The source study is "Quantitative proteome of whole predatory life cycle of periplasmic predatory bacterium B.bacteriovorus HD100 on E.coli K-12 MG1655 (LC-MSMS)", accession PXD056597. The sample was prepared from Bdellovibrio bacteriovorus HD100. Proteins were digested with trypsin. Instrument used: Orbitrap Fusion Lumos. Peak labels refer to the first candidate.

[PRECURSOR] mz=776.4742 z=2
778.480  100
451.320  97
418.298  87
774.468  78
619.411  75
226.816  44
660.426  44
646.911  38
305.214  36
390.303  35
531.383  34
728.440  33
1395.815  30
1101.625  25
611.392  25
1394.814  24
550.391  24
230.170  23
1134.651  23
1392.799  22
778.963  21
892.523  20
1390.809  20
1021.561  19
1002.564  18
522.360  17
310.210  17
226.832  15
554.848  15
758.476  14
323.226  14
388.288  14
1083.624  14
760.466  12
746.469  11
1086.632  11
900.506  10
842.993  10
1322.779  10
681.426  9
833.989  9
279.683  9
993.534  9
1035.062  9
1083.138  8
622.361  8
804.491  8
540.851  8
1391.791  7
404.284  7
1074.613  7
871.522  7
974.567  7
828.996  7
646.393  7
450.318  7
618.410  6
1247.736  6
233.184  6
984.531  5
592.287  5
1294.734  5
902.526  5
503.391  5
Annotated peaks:
y1	451.320
y2	550.391
y3	681.426
y4	778.480
y5	892.523
y6	1021.561
y7	1134.651
b1	418.298
b2	531.383
b3	660.426
b4	774.468
b5	871.522
b6	1002.564
b7	1101.625
y4-18	760.466
b7-18	1083.624
a1	390.303
a2	503.391
a4	746.469
a6	974.567
intact tag	305.214
Candidate sequences:
- (+304.21)-IIENPMVK(+304.21) - high
Formula: C58[13C]14H124N12[15N]4O18S
Theoretical neutral mass: 1550.9351 Da
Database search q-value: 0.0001
Organism: Bdellovibrio bacteriovorus
Observed mass: 1550.934 Da
Residues the ladder does not order: none